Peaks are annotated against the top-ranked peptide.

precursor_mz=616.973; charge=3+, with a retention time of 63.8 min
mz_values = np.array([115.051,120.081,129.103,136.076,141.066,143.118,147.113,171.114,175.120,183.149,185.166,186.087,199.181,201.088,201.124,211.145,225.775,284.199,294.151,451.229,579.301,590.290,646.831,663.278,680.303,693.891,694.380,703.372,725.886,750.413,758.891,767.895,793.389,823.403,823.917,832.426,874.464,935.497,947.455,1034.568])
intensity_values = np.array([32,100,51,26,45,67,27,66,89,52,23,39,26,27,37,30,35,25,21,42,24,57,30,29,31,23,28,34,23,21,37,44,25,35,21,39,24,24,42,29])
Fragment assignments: -
Top candidate: no reliable match

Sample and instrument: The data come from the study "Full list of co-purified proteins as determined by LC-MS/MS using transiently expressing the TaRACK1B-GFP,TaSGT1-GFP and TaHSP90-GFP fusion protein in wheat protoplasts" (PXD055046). Species: Triticum aestivum. Recorded for this sample: material: protoplasts; genotype: transient expression of TaSGT1-GFP; treatment: bait TaSGT1-GFP; time: 16 h after transfection; extract: immunoprecipitation eluate. Proteolysis was carried out with trypsin. Fragmentation method: HCD.